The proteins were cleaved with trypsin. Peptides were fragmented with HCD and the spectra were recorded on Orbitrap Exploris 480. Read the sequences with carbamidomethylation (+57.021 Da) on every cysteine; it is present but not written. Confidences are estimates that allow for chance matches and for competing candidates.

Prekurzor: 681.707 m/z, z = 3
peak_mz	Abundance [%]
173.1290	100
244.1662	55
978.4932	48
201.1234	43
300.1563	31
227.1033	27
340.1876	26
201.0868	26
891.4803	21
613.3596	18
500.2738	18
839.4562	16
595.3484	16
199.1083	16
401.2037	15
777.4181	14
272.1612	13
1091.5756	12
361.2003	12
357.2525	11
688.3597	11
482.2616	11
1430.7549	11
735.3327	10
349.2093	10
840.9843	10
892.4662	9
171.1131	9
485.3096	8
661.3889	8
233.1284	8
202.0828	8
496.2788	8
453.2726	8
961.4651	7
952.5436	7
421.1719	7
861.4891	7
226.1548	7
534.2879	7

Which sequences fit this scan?
TVAEVLPELISNYEQLPK (confident, 99%)

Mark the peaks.
mz,ion
244.17,y(2)
357.25,y(3)
485.31,y(4)
777.42,y(6)
978.49,y(8)
1091.58,y(9)
1430.75,y(12)
201.12,b(2)
272.16,b(3)
401.20,b(4)
500.27,b(5)
613.36,b(6)
839.46,b(8)
952.54,b(9)
226.15,y(2)-H2O
961.47,y(8)-NH3
482.26,b(5)-H2O
595.35,b(6)-H2O
173.13,a(2)
171.11,VA internal
199.11,PE-CO internal
201.09,AE internal
202.08,SN internal
227.10,PE internal
300.16,VAE internal
340.19,LPE internal
421.17,YEQ internal
453.27,LPEL internal

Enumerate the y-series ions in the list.
y2, y3, y4, y6, y8, y9 and y12.

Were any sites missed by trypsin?
Missed cleavages: none.

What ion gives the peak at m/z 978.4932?
That peak, m/z 978.4932, is y(8): the last 8 residues (SNYEQLPK), charge 1+.

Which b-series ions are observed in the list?
b2, b3, b4, b5, b6, b8 and b9.